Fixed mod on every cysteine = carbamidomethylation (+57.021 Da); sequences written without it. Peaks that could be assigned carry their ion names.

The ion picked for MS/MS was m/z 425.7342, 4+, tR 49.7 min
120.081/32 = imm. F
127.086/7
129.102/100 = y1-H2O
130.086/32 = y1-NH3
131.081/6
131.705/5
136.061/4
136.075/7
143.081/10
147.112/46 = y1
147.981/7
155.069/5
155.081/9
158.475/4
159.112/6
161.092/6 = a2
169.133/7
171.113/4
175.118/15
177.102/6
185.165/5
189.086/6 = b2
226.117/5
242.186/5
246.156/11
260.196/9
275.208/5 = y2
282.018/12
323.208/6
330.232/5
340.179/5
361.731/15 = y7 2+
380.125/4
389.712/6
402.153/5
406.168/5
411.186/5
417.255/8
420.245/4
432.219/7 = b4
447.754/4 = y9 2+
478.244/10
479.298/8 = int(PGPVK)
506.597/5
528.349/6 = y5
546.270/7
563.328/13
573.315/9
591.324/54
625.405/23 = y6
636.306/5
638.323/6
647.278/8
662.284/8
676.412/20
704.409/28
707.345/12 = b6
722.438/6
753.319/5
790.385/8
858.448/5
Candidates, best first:
* STSRQFVDGPPGPVKK | almost certain, 99%
Precursor error: +1.4 ppm
Explained intensity: 43%
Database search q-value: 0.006
Species: Homo sapiens

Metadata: Organisms in this study: Homo sapiens and Mus musculus. Protein digestion was performed with trypsin. MS/MS acquired on Q Exactive.